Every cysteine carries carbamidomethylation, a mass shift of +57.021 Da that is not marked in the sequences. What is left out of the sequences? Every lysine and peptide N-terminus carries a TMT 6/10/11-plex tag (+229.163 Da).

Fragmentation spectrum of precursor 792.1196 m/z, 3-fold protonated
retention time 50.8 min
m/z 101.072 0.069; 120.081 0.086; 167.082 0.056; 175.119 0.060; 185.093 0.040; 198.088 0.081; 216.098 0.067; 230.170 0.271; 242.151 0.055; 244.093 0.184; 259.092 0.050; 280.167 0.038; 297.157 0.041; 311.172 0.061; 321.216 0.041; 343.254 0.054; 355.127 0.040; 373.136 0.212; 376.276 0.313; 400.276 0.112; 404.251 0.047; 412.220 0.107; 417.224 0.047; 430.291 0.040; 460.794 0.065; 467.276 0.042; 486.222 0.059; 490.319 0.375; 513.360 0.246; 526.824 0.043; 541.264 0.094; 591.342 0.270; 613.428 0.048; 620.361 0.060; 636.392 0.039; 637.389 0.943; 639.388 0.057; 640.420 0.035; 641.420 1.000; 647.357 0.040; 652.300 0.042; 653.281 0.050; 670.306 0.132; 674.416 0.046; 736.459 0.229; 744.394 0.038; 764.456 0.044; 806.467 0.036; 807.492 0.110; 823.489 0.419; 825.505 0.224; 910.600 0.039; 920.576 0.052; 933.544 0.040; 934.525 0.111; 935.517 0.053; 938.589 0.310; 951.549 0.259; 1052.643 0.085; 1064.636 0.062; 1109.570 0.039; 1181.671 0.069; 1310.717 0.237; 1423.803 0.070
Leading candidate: AVLQPSINEEIQSVFNK (near certain, 99%)
Precursor error: +2.5 ppm; Matched intensity: 84%; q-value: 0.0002; Measured neutral mass: 2373.337 Da; Order not shown by the fragments: A1-V2, P5-S6, N8-E9
Assigned peaks:
m/z 101.072 0.069 "Q immonium"; 120.081 0.086 "F immonium"; 167.082 0.056 "internal-PS-H2O"; 175.119 0.060 "?"; 185.093 0.040 "internal-PS"; 198.088 0.081 "internal-QS-H2O"; 216.098 0.067 "internal-QS"; 230.170 0.271 "cleaved tag"; 242.151 0.055 "internal-LQ"; 244.093 0.184 "internal-NE"; 259.092 0.050 "internal-EE"; 280.167 0.038 "?"; 297.157 0.041 "?"; 311.172 0.061 "?"; 321.216 0.041 "?"; 343.254 0.054 "?"; 355.127 0.040 "internal-NEE-H2O"; 373.136 0.212 "internal-NEE"; 376.276 0.313 "y1"; 400.276 0.112 "b2"; 404.251 0.047 "?"; 412.220 0.107 "internal-PSIN"; 417.224 0.047 "?"; 430.291 0.040 "?"; 460.794 0.065 "?"; 467.276 0.042 "y6-H2O(2+)"; 486.222 0.059 "internal-INEE"; 490.319 0.375 "y2"; 513.360 0.246 "b3"; 526.824 0.043 "?"; 541.264 0.094 "internal-PSINE"; 591.342 0.270 "?"; 613.428 0.048 "a4"; 620.361 0.060 "y3-NH3"; 636.392 0.039 "?"; 637.389 0.943 "y3"; 639.388 0.057 "?"; 640.420 0.035 "?"; 641.420 1.000 "b4"; 647.357 0.040 "?"; 652.300 0.042 "?"; 653.281 0.050 "?"; 670.306 0.132 "internal-PSINEE"; 674.416 0.046 "?"; 736.459 0.229 "y4"; 744.394 0.038 "?"; 764.456 0.044 "?"; 806.467 0.036 "y5-NH3"; 807.492 0.110 "b6-H2O"; 823.489 0.419 "y5"; 825.505 0.224 "b6"; 910.600 0.039 "a7"; 920.576 0.052 "b7-H2O"; 933.544 0.040 "y6-H2O"; 934.525 0.111 "y6-NH3"; 935.517 0.053 "?"; 938.589 0.310 "b7"; 951.549 0.259 "y6"; 1052.643 0.085 "?"; 1064.636 0.062 "y7"; 1109.570 0.039 "?"; 1181.671 0.069 "b9"; 1310.717 0.237 "b10"; 1423.803 0.070 "b11"

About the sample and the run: Source organism: Rattus norvegicus. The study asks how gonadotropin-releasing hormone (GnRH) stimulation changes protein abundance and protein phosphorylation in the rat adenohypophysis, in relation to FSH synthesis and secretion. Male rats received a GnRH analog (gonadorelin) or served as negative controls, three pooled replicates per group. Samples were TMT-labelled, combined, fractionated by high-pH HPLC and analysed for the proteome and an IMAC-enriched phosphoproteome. Sample details: material: adenohypophysis; multiplexed conditions: negative control and GnRH (gonadorelin) treated. The peptides come from proteins digested with trypsin. MS/MS on Q Exactive HF, fragmentation by HCD.